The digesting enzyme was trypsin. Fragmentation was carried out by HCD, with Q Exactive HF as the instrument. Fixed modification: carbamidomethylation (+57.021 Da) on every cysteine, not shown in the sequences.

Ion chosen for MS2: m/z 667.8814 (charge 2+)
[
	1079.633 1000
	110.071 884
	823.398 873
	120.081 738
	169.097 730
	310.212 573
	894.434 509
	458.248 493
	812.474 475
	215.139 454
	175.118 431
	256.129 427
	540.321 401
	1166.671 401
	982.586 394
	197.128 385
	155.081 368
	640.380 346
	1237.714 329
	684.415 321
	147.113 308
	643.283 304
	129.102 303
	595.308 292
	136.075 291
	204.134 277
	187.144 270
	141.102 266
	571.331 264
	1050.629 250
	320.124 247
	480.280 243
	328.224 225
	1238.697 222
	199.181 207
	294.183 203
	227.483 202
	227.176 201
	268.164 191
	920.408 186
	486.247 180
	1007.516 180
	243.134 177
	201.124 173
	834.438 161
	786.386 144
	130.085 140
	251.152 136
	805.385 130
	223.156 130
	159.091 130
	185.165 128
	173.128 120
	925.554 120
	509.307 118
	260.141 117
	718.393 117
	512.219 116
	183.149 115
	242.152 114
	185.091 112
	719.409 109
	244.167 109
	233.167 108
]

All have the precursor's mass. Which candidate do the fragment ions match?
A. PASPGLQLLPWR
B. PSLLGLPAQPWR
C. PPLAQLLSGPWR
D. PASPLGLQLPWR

PASPGLQLLPWR, option A. b and y ion matches: 13 for A, 4 for B, 3 for C and 11 for D.

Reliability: 0.99
Fragment assignments: 141.102 = a2, 159.091 = Imm-W, 169.097 = b2, 175.118 = y1, 256.129 = b3, 268.164 = internal-PGL, 458.248 = y3, 509.307 = internal-PGLQL, 540.321 = y9(2+), 571.331 = y4, 684.415 = y5, 812.474 = y6, 925.554 = y7, 982.586 = y8, 1079.633 = y9, 1166.671 = y10, 1237.714 = y11